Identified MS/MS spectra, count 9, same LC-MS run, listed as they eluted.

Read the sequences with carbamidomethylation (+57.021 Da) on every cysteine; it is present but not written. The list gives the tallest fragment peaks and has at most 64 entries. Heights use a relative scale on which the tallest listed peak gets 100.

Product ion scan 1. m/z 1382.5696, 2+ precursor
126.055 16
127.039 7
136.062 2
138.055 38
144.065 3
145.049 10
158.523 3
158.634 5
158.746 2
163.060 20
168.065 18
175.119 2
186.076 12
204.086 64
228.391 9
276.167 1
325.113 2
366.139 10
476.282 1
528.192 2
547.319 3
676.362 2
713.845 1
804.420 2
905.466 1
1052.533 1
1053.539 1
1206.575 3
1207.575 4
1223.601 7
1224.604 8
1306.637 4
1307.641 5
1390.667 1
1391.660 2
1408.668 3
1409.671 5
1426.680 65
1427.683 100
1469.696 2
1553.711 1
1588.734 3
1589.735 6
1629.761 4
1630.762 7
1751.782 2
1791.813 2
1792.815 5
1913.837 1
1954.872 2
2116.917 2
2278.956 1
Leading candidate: GN[+1540.5285]FTQEASLTR, probability 0.90
Chemical formula: C109H178N18O64
Intensity explained: 74%
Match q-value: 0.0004
Interpreted peaks: 138.055 is ox HexNAc fragment; 144.065 is ox HexNAc fragment; 168.065 is ox HexNAc-2H2O; 175.119 is y1; 186.076 is ox HexNAc-H2O; 204.086 is ox HexNAc; 276.167 is y2; 366.139 is ox HexHexNAc; 476.282 is y4; 528.192 is ox Hex2HexNAc; 547.319 is y5; 676.362 is y6; 713.845 is Y1²⁺; 804.420 is y7; 905.466 is y8; 1052.533 is y9; 1053.539 is y9 13C; 1223.601 is Y0; 1224.604 is Y0 13C; 1426.680 is Y1; 1427.683 is Y1 13C; 1629.761 is Y2; 1630.762 is Y2 13C; 1791.813 is Y3

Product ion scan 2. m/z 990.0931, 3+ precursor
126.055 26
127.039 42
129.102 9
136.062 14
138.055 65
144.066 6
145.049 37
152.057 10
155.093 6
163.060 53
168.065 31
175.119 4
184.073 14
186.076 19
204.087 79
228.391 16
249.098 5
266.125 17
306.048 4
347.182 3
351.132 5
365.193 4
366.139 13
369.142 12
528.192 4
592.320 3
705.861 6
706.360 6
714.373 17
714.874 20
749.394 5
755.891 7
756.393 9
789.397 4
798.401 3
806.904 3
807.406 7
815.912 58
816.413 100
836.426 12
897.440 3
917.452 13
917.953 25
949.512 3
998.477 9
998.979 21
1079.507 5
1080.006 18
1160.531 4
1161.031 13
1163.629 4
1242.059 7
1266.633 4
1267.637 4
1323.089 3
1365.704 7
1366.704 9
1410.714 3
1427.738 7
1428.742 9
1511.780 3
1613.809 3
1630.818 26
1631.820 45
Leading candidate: HQVN[+1540.5285]ISGGPLSYR, probability 0.90
Chemical formula: C120H194N22O64
Intensity explained: 63%
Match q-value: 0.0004
Interpreted peaks: 138.055 is ox HexNAc fragment; 144.066 is ox HexNAc fragment; 168.065 is ox HexNAc-2H2O; 175.119 is y1; 186.076 is ox HexNAc-H2O; 204.087 is ox HexNAc; 249.098 is b2-NH3; 266.125 is b2; 347.182 is b3-H2O; 365.193 is b3; 366.139 is ox HexHexNAc; 528.192 is ox Hex2HexNAc; 592.320 is b5; 714.373 is Y0²⁺; 714.874 is Y0²⁺ 13C; 749.394 is y7; 815.912 is Y1²⁺; 816.413 is Y1²⁺ 13C; 836.426 is y8; 917.452 is Y2²⁺; 917.953 is Y2²⁺ 13C; 949.512 is y9; 998.477 is Y3²⁺; 998.979 is Y3²⁺ 13C; 1079.507 is Y4²⁺; 1160.531 is Y5²⁺; 1427.738 is Y0; 1428.742 is Y0 13C; 1630.818 is Y1; 1631.820 is Y1 13C

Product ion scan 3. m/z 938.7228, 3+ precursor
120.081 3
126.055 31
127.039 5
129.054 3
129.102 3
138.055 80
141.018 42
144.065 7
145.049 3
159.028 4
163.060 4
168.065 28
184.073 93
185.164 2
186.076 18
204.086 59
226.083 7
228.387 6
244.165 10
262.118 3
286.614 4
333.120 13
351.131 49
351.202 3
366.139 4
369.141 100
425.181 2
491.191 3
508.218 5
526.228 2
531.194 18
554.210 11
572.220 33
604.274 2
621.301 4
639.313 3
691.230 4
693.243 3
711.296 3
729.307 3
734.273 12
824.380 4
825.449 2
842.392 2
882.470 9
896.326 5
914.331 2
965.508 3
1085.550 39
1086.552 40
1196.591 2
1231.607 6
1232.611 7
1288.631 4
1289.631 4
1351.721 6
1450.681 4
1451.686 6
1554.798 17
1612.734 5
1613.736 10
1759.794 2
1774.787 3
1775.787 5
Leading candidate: FN[+1930.6923]YTIPK with an M+1 precursor, probability 0.90
Chemical formula: C117H185N13O65
Intensity explained: 42%
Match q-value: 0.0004
Interpreted peaks: 120.081 is immonium F; 129.102 is y1-H2O; 138.055 is ox HexNAc fragment; 144.065 is ox HexNAc fragment; 168.065 is ox HexNAc-2H2O; 186.076 is ox HexNAc-H2O; 204.086 is ox HexNAc; 244.165 is y2; 262.118 is b2; 366.139 is ox HexHexNAc; 425.181 is b3; 508.218 is b4-H2O; 526.228 is b4; 621.301 is b5-H2O; 639.313 is b5; 882.470 is Y0; 1085.550 is Y1; 1086.552 is Y1 13C; 1231.607 is Y1+Fuc; 1232.611 is Y1+Fuc 13C; 1288.631 is Y2; 1289.631 is Y2 13C; 1450.681 is Y3; 1451.686 is Y3 13C; 1612.734 is Y4; 1613.736 is Y4 13C; 1774.787 is Y5; 1775.787 is Y5 13C

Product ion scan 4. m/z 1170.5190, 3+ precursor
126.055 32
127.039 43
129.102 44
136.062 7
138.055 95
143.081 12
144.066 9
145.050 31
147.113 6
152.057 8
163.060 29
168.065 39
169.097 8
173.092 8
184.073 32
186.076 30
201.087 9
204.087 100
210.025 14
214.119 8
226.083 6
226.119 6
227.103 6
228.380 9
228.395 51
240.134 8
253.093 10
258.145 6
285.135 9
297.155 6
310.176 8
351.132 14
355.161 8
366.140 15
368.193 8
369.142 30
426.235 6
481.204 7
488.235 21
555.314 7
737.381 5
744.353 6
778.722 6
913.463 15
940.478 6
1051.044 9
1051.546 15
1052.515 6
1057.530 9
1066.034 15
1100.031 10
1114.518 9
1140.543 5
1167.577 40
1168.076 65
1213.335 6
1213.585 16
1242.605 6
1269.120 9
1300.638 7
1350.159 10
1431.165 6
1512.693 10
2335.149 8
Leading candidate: HDVELTN[+1378.4757]QTLKDANEIYK, probability 0.90
Chemical formula: C144H233N27O73
Intensity explained: 46%
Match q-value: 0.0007
Interpreted peaks: 129.102 is y1-H2O; 138.055 is ox HexNAc fragment; 144.066 is ox HexNAc fragment; 147.113 is y1; 168.065 is ox HexNAc-2H2O; 186.076 is ox HexNAc-H2O; 204.087 is ox HexNAc; 253.093 is b2; 310.176 is y2; 366.140 is ox HexHexNAc; 481.204 is b4; 737.381 is y6; 778.722 is Y1³⁺; 1066.034 is Y0²⁺; 1167.577 is Y1²⁺; 1168.076 is Y1²⁺ 13C; 1269.120 is Y2²⁺; 1431.165 is Y4²⁺

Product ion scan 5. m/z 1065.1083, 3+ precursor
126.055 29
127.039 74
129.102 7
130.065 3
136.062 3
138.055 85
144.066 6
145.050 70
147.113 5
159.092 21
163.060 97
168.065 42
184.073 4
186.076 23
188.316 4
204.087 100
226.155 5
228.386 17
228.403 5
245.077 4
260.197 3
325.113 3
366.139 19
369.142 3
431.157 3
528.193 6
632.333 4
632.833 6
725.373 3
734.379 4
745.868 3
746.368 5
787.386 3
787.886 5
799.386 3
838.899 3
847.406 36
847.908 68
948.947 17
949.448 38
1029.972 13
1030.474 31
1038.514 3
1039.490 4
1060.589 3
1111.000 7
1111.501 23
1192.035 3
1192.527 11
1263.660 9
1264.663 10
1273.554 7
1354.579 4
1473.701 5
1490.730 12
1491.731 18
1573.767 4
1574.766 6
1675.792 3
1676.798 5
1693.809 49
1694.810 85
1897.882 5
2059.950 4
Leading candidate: DEWPKTN[+1702.5813]SSWLK, probability 0.90
Chemical formula: C132H205N19O71
Intensity explained: 56%
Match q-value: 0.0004
Interpreted peaks: 129.102 is y1-H2O; 138.055 is ox HexNAc fragment; 144.066 is ox HexNAc fragment; 147.113 is y1; 159.092 is immonium W; 168.065 is ox HexNAc-2H2O; 186.076 is ox HexNAc-H2O; 204.087 is ox HexNAc; 245.077 is b2; 260.197 is y2; 366.139 is ox HexHexNAc; 431.157 is b3; 528.193 is ox Hex2HexNAc; 734.379 is y6; 745.868 is Y0²⁺; 746.368 is Y0²⁺ 13C; 847.406 is Y1²⁺; 847.908 is Y1²⁺ 13C; 948.947 is Y2²⁺; 1029.972 is Y3²⁺; 1060.589 is y9; 1111.000 is Y4²⁺; 1192.035 is Y5²⁺; 1490.730 is Y0; 1491.731 is Y0 13C; 1693.809 is Y1; 1694.810 is Y1 13C

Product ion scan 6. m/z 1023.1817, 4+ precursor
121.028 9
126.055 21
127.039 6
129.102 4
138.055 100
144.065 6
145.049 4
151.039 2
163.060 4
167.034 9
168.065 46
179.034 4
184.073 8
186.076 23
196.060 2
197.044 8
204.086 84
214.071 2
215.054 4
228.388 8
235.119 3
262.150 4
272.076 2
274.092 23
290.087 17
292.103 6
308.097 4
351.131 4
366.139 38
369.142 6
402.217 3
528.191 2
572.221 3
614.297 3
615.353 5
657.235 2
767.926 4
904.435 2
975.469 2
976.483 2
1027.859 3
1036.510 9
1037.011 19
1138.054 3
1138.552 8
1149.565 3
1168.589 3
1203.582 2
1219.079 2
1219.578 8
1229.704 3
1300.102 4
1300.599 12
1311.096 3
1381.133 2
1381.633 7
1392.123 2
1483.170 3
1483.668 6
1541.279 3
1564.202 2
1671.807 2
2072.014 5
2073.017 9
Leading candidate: KLCPDCPLLAPLN[+2220.7674]DSR, probability 0.90
Chemical formula: C163H269N29O87S2
Intensity explained: 73%
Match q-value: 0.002
Taxon: Bos taurus
Interpreted peaks: 138.055 is ox HexNAc fragment; 144.065 is ox HexNAc fragment; 168.065 is ox HexNAc-2H2O; 186.076 is ox HexNAc-H2O; 204.086 is ox HexNAc; 262.150 is y2; 274.092 is ox NeuAc-H2O; 290.087 is ox NeuGc-H2O; 292.103 is ox NeuAc; 308.097 is ox NeuGc; 366.139 is ox HexHexNAc; 402.217 is b3; 528.191 is ox Hex2HexNAc; 614.297 is b5; 657.235 is ox HexHexNAcNeuAc; 1036.510 is Y1²⁺; 1037.011 is Y1²⁺ 13C; 1138.054 is Y2²⁺; 1138.552 is Y2²⁺ 13C; 1168.589 is b10; 1219.079 is Y3²⁺; 1300.102 is Y4²⁺; 1300.599 is Y4²⁺ 13C; 1381.133 is Y5²⁺; 1381.633 is Y5²⁺ 13C; 2072.014 is Y1; 2073.017 is Y1 13C

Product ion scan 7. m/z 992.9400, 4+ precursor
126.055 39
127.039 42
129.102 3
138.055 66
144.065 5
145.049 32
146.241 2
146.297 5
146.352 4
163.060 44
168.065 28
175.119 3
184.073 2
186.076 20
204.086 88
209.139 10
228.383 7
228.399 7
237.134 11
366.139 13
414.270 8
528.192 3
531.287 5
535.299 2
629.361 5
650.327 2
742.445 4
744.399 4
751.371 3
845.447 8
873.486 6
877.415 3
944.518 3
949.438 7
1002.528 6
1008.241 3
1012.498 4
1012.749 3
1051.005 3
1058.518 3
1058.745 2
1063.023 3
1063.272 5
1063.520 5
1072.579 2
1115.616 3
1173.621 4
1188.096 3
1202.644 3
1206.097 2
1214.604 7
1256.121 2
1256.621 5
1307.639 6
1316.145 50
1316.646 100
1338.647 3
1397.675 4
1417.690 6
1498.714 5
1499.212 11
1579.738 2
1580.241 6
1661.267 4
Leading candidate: AADEAEEGVRN[+1540.5285]ITQVTNVLNER, probability 0.90
Chemical formula: C157H262N34O84
Intensity explained: 59%
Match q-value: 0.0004
Interpreted peaks: 138.055 is ox HexNAc fragment; 144.065 is ox HexNAc fragment; 168.065 is ox HexNAc-2H2O; 175.119 is y1; 186.076 is ox HexNAc-H2O; 204.086 is ox HexNAc; 366.139 is ox HexHexNAc; 528.192 is ox Hex2HexNAc; 531.287 is y4; 744.399 is y6; 845.447 is y7; 944.518 is y8; 1063.023 is b20²⁺; 1063.520 is b20²⁺ 13C; 1072.579 is y9; 1173.621 is y10; 1214.604 is Y0²⁺; 1316.145 is Y1²⁺; 1316.646 is Y1²⁺ 13C; 1417.690 is Y2²⁺; 1498.714 is Y3²⁺; 1499.212 is Y3²⁺ 13C; 1579.738 is Y4²⁺; 1580.241 is Y4²⁺ 13C

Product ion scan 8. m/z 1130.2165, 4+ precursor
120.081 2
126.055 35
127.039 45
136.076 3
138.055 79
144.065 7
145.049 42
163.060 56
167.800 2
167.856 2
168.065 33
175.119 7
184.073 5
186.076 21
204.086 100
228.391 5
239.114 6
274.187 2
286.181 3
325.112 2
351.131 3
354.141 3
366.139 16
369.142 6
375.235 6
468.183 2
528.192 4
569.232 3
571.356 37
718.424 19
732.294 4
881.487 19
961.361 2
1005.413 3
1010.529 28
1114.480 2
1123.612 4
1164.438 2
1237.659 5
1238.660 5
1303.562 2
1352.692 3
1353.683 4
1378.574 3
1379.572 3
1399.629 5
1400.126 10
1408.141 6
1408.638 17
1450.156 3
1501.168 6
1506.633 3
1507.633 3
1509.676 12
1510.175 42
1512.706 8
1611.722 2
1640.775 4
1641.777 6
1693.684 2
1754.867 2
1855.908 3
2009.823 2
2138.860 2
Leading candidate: THDNTYN[+1702.5813]DTLQCDNIEYFPVTVR, probability 0.90
Chemical formula: C185H285N35O93S
Intensity explained: 61%
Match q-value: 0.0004
Interpreted peaks: 120.081 is immonium F; 136.076 is immonium Y; 138.055 is ox HexNAc fragment; 144.065 is ox HexNAc fragment; 168.065 is ox HexNAc-2H2O; 175.119 is y1; 186.076 is ox HexNAc-H2O; 204.086 is ox HexNAc; 239.114 is b2; 274.187 is y2; 286.181 is y5²⁺; 354.141 is b3; 366.139 is ox HexHexNAc; 375.235 is y3; 468.183 is b4; 528.192 is ox Hex2HexNAc; 569.232 is b5; 571.356 is y5; 718.424 is y6; 732.294 is b6; 881.487 is y7; 961.361 is b8; 1010.529 is y8; 1123.612 is y9; 1237.659 is y10; 1238.660 is y10 13C; 1303.562 is b11; 1352.692 is y11; 1408.141 is Y0²⁺; 1408.638 is Y0²⁺ 13C; 1509.676 is Y1²⁺; 1512.706 is y12; 1640.775 is y13; 1641.777 is y13 13C

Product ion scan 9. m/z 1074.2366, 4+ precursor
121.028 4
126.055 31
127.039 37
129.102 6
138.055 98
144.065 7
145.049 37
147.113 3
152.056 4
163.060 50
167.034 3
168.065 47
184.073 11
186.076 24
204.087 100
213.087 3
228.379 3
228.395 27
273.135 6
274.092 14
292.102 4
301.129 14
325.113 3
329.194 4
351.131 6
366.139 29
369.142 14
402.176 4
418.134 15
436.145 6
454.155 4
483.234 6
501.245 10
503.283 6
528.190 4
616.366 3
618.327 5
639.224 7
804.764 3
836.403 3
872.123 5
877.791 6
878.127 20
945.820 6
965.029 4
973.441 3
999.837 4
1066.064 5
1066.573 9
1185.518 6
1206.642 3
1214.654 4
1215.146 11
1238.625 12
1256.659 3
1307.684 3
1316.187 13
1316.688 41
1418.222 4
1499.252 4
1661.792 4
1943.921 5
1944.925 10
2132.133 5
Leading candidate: HYTVPPKIDAQNTSFLLGGLEK plus an N-glycan near 1865 Da; its composition is open, taking the precursor as the M+1 isotope peak, probability 0.90
Interpreted peaks: 129.102 is y1-H2O; 138.055 is ox HexNAc fragment; 144.065 is ox HexNAc fragment; 147.113 is y1; 168.065 is ox HexNAc-2H2O; 186.076 is ox HexNAc-H2O; 204.087 is ox HexNAc; 273.135 is a2; 301.129 is b2; 366.139 is ox HexHexNAc; 402.176 is b3; 483.234 is b4-H2O; 501.245 is b4; 503.283 is y5; 528.190 is ox Hex2HexNAc; 616.366 is y6; 877.791 is Y1³⁺; 1214.654 is Y0²⁺; 1215.146 is Y0²⁺ 13C; 1316.187 is Y1²⁺

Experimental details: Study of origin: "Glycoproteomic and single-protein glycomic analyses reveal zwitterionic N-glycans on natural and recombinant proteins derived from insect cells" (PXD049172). The study covers Spodoptera frugiperda and Trichoplusia ni. Experimental condition: strain: Sf9; material: whole cell lysate; medium: IPL-41 medium without additives; time: 4 days; extract: tryptic glycopeptides, IP-HILIC enriched; fraction: IP-HILIC fraction 35. Proteins were cut into peptides with trypsin. Analysis was carried out on Orbitrap Exploris 480.